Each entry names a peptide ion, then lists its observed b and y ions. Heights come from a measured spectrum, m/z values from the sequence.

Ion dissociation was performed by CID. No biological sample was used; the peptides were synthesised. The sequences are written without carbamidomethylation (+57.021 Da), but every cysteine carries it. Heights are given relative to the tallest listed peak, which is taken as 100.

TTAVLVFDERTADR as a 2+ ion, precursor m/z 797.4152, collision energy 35
[
274.140 (6) "b3"
290.146 (1) "y2"
361.183 (3) "y3"
373.208 (11) "b4"
462.231 (12) "y4"
486.292 (15) "b5"
505.239 (2) "y8 2+"
554.773 (3) "y9 2+"
566.803 (1) "b10 2+"
585.361 (18) "b6"
611.315 (10) "y10 2+"
617.327 (1) "b11 2+"
618.332 (10) "y5"
660.849 (8) "y11 2+"
696.367 (16) "y12 2+"
710.359 (2) "b13 2+"
732.429 (7) "b7"
746.891 (6) "y13 2+"
747.374 (60) "y6"
847.456 (13) "b8"
862.401 (3) "y7"
976.499 (3) "b9"
1009.470 (8) "y8"
1108.538 (4) "y9"
1132.600 (11) "b10"
1221.622 (2) "y10"
1233.647 (3) "b11"
1304.684 (7) "b12"
1391.728 (1) "y12"
1419.711 (100) "b13"
]

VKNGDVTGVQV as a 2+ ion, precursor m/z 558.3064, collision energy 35
[
228.171 (37) "b2"
246.145 (24) "y2"
307.169 (1) "b6 2+"
342.214 (2) "b3"
345.213 (2) "y3"
386.203 (13) "b8 2+"
399.235 (2) "b4"
402.235 (7) "y4"
435.738 (13) "b9 2+"
499.767 (100) "b10 2+"
503.282 (32) "y5"
508.772 (7) "y10 2+"
514.262 (15) "b5"
602.351 (6) "y6"
613.330 (36) "b6"
714.378 (28) "b7"
717.378 (2) "y7"
771.400 (14) "b8"
774.399 (2) "y8"
870.468 (78) "b9"
888.442 (27) "y9"
998.527 (6) "b10"
1016.537 (2) "y10"
]

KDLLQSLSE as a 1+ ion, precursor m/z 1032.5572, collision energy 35
[
348.177 (1) "y3"
357.213 (4) "b3"
435.209 (1) "y4"
470.297 (9) "b4"
563.267 (8) "y5"
598.356 (20) "b5"
676.351 (4) "y6"
685.388 (17) "b6"
789.435 (4) "y7"
798.472 (100) "b7"
885.504 (57) "b8"
904.462 (2) "y8"
]

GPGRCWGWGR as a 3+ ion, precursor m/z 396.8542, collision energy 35
[
155.081 (6) "b2"
175.119 (2) "y1"
184.606 (2) "b4 2+"
209.614 (2) "y3 2+"
212.103 (1) "b3"
232.140 (18) "y2"
238.124 (2) "y4 2+"
264.621 (3) "b5 2+"
331.164 (3) "y5 2+"
357.661 (37) "b6 2+"
368.204 (6) "b4"
386.171 (15) "b7 2+"
411.179 (2) "y6 2+"
418.220 (31) "y3"
475.241 (51) "y4"
479.211 (7) "b8 2+"
489.230 (5) "y7 2+"
507.722 (1) "b9 2+"
517.740 (100) "y8 2+"
528.235 (4) "b5"
566.267 (4) "y9 2+"
661.320 (3) "y5"
714.314 (2) "b6"
771.336 (2) "b7"
821.351 (1) "y6"
]

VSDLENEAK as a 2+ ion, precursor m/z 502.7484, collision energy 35
[
147.113 (1) "y1"
187.108 (27) "b2"
218.150 (8) "y2"
231.121 (1) "y4 2+"
295.643 (1) "y5 2+"
302.135 (19) "b3"
347.193 (3) "y3"
352.185 (1) "y6 2+"
409.698 (5) "y7 2+"
415.219 (12) "b4"
453.214 (7) "y8 2+"
461.235 (22) "y4"
544.261 (8) "b5"
590.278 (52) "y5"
658.304 (1) "b6"
703.362 (28) "y6"
787.347 (6) "b7"
818.389 (100) "y7"
858.384 (5) "b8"
905.421 (46) "y8"
]

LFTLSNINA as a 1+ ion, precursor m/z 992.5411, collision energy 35
[
317.182 (1) "y3"
362.207 (3) "b3"
431.225 (3) "y4"
475.292 (2) "b4"
518.257 (8) "y5"
562.324 (3) "b5"
631.341 (7) "y6"
676.366 (16) "b6"
732.389 (16) "y7"
789.451 (100) "b7"
879.457 (1) "y8"
903.493 (25) "b8"
]

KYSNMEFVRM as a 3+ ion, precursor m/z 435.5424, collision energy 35
[
146.586 (1) "b2 2+"
150.058 (4) "y1"
190.102 (1) "b3 2+"
203.118 (1) "y3 2+"
247.124 (1) "b4 2+"
276.652 (28) "y4 2+"
292.166 (2) "b2"
306.159 (11) "y2"
312.644 (6) "b5 2+"
341.173 (4) "y5 2+"
377.165 (58) "b6 2+"
379.198 (4) "b3"
405.228 (31) "y3"
406.693 (9) "y6 2+"
450.700 (13) "b7 2+"
493.241 (20) "b4"
500.234 (7) "b8 2+"
507.231 (1) "y8 2+"
552.296 (100) "y4"
578.284 (12) "b9 2+"
588.762 (2) "y9 2+"
624.281 (23) "b5"
681.339 (13) "y5"
753.324 (17) "b6"
812.379 (1) "y6"
900.392 (1) "b7"
926.422 (1) "y7"
999.460 (1) "b8"
]

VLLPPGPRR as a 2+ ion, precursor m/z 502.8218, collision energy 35
[
175.119 (5) "y1"
213.160 (15) "b2"
243.151 (4) "y4 2+"
291.677 (10) "y5 2+"
326.244 (3) "b3"
340.204 (100) "y6 2+"
396.746 (25) "y7 2+"
415.766 (1) "b8 2+"
423.297 (6) "b4"
428.273 (4) "y3"
453.288 (7) "y8 2+"
485.294 (23) "y4"
577.371 (2) "b6"
582.347 (14) "y5"
674.424 (5) "b7"
679.400 (31) "y6"
792.484 (7) "y7"
830.525 (9) "b8"
905.568 (1) "y8"
]

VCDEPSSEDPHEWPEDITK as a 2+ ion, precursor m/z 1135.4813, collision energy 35
[
361.245 (2) "y3"
375.133 (1) "b3"
476.271 (4) "y4"
504.176 (3) "b4"
577.777 (1) "y9 2+"
601.229 (1) "b5"
605.314 (1) "y5"
626.304 (1) "y10 2+"
627.241 (1) "b11 2+"
683.817 (1) "y11 2+"
688.261 (1) "b6"
691.762 (1) "b12 2+"
702.367 (31) "y6"
748.339 (1) "y12 2+"
775.293 (2) "b7"
791.855 (1) "y13 2+"
833.328 (1) "b14 2+"
835.371 (1) "y14 2+"
883.897 (20) "y15 2+"
888.446 (27) "y7"
904.335 (5) "b8"
948.418 (11) "y16 2+"
955.363 (1) "b16 2+"
1005.932 (5) "y17 2+"
1011.905 (1) "b17 2+"
1017.489 (9) "y8"
1019.362 (43) "b9"
1062.429 (4) "b18 2+"
1085.947 (3) "y18 2+"
1116.415 (1) "b10"
1154.548 (2) "y9"
1251.600 (100) "y10"
1253.474 (21) "b11"
1366.627 (9) "y11"
1382.516 (21) "b12"
1495.670 (2) "y12"
1568.596 (26) "b13"
1582.702 (3) "y13"
1665.649 (1) "b14"
1669.734 (1) "y14"
1766.787 (8) "y15"
1794.691 (1) "b15"
1895.829 (1) "y16"
1909.718 (4) "b16"
]